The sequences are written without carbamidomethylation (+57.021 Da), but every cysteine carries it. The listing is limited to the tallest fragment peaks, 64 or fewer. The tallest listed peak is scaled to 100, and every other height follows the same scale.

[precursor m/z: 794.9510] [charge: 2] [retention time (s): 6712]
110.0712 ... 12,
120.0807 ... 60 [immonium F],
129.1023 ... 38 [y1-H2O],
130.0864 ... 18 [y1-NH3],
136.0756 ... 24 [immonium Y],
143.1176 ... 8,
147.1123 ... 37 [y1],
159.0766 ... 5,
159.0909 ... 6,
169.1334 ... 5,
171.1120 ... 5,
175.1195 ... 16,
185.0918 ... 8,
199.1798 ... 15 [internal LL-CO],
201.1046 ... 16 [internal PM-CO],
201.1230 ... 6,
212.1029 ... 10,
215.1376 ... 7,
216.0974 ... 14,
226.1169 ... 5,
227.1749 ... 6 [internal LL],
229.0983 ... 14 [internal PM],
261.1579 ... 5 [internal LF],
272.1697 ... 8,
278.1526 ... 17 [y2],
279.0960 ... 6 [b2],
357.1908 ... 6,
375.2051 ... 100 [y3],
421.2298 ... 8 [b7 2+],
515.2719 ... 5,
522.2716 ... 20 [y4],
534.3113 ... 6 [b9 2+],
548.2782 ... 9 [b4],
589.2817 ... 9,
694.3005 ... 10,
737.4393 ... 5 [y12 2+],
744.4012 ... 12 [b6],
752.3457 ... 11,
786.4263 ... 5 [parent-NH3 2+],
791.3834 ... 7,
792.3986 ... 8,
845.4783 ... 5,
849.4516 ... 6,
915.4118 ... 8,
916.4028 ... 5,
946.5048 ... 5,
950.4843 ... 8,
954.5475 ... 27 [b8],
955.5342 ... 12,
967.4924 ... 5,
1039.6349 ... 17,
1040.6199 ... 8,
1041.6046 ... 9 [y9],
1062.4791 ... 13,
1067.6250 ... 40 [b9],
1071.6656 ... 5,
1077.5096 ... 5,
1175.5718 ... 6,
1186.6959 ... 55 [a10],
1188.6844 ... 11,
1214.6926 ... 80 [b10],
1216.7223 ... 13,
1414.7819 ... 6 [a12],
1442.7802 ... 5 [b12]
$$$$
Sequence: DYLRPVPLLFPMK (confidence 99%)
Molecular formula: C77H121N17O17S; Bonds covered: 10 of 12; Precursor neutral mass: 1587.887 Da

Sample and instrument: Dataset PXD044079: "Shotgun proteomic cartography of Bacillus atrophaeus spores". The sample was sourced from Bacillus atrophaeus ATCC 9372. Recorded for this sample: strain: ATCC 9372; material: spores; extract: SDS-PAGE single band, trypsin digest. The digest was prepared with trypsin. Instrument = Q Exactive HF.